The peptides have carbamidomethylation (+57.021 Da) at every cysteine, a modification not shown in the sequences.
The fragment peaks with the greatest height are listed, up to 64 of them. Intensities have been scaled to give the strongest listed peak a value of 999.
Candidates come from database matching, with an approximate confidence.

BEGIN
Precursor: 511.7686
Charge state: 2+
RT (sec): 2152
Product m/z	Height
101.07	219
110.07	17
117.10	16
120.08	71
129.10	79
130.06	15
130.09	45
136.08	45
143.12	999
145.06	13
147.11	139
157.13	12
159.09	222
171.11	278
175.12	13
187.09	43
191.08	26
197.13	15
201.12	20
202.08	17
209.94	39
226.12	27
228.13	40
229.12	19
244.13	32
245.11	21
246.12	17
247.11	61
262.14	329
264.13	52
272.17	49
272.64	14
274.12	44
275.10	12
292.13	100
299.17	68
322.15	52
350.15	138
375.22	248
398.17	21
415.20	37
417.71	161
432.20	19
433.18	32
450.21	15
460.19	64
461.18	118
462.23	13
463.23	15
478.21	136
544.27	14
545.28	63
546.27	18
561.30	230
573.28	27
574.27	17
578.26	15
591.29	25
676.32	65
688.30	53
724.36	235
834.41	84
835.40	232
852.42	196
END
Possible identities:
#1 AVQYWIDK (0.99)
Modifications: none
Error: -0.6 ppm
Bonds covered: 6 of 7
Observed mass: 1021.523 Da
Peptide ends: one end was not made by the enzyme
Fragment ions: 143.12: a2; 262.14: y2; 171.11: b2; 375.22: y3; 724.36: y5; 835.40: y6-NH3; 561.30: y4; 159.09: imm. W; 101.07: imm. Q; 852.42: y6; 417.71: y6-H2O++; 147.11: y1; 350.15: internal-YW; 478.21: internal-QYW; 292.13: internal-QY; 834.41: y6-H2O; 129.10: y1-H2O; 299.17: b3; 264.13: internal-QY-CO; 322.15: internal-YW-CO; 130.09: y1-NH3; 136.08: imm. Y; 228.13: internal-VQ; 415.20: internal-WID; 244.13: y2-H2O; 591.29: internal-QYWI; 245.11: y2-NH3; 201.12: internal-ID-CO; 229.12: internal-ID; 578.26: internal-YWID; 463.23: internal-YWI; 272.64: y4-NH3++; 544.27: y4-NH3; 462.23: b4

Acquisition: The sample derives from Actinia fragacea. Sample conditions: extract: SDT buffer protein extract, trypsin digest. The digesting enzyme was trypsin. Note that the data were acquired on Q Exactive HF with HCD fragmentation.